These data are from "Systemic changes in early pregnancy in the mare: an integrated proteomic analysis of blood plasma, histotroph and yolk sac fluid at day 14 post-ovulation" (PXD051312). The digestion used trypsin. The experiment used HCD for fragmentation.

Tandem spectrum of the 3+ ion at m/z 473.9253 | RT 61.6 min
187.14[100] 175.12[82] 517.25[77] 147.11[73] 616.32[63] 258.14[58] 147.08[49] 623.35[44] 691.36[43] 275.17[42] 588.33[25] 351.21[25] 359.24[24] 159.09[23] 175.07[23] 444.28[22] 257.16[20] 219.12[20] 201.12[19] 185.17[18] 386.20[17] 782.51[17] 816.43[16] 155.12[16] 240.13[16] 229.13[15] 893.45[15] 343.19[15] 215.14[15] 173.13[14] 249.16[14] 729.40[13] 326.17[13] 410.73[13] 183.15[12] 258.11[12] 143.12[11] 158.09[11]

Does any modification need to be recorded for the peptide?
No, nothing to report.

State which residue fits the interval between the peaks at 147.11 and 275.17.
For a gap of 128.06, the match is glutamine (Q), with residue mass 128.06.

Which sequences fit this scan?
SSWRVISSIEQK, high, 99%

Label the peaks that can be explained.
a2+ = 147.08; y1+ = 147.11; immonium W = 159.09; internal IS-CO = 173.13; b2+ = 175.07; internal IS = 201.12; y2-H2O+ = 257.16; internal EQ = 258.11; y2-NH3+ = 258.14; y2+ = 275.17; internal WR = 343.19; y3-H2O+ = 386.20; b4+ = 517.25; a5+ = 588.33; b5+ = 616.32; y10++ = 623.35; y6+ = 691.36; b6+ = 729.40; b7+ = 816.43

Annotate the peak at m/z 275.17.
What appears at m/z 275.17 is y2+, namely the last 2 residues (QK), charge 1+.

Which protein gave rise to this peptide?
Tyrosine 3-monooxygenase/tryptophan 5-monooxygenase activation protein beta (YWHAB, A0A9L0RLM0), residues 59 to 70 (shared; other genes: 1).

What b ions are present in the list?
b2, b4, b5, b6 and b7.